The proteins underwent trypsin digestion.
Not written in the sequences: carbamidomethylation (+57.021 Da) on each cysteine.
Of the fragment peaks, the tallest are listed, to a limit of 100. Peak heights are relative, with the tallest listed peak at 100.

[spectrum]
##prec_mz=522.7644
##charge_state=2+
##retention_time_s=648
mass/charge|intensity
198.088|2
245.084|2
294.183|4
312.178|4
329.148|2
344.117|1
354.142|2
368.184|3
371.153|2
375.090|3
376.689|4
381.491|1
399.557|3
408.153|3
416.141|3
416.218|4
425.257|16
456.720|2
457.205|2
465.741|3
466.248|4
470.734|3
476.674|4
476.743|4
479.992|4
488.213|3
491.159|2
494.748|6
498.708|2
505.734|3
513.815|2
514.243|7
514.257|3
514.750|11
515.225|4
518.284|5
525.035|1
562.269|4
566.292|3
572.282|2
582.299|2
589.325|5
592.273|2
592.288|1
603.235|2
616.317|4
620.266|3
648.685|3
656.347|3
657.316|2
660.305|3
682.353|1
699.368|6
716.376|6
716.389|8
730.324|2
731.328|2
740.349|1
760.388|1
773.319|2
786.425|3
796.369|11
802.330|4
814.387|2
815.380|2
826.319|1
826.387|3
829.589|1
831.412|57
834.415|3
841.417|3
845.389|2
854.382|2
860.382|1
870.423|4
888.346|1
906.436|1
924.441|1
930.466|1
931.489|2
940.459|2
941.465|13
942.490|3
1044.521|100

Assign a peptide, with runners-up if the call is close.
NVDQYIHR
Assignment confidence: firm, 99%
Alternative assignments: n/a

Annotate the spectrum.
312.18 is y2+ | 329.15 is b3+ | 425.26 is y3+ | 457.21 is b4+ | 465.74 is y7++ | 514.26 is precursor-NH3++ | 592.27 is a5+ | 603.24 is b5-NH3+ | 620.27 is b5+ | 699.37 is y5-NH3+ | 716.39 is y5+ | 814.39 is y6-NH3+ | 831.41 is y6+ | 870.42 is b7+ | 930.47 is y7+ | 1044.52 is precursor+

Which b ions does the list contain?
b3, b4, b5 and b7.

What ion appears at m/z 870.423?
The ion b7+ accounts for m/z 870.423: the first 7 residues (NVDQYIH), charge 1+.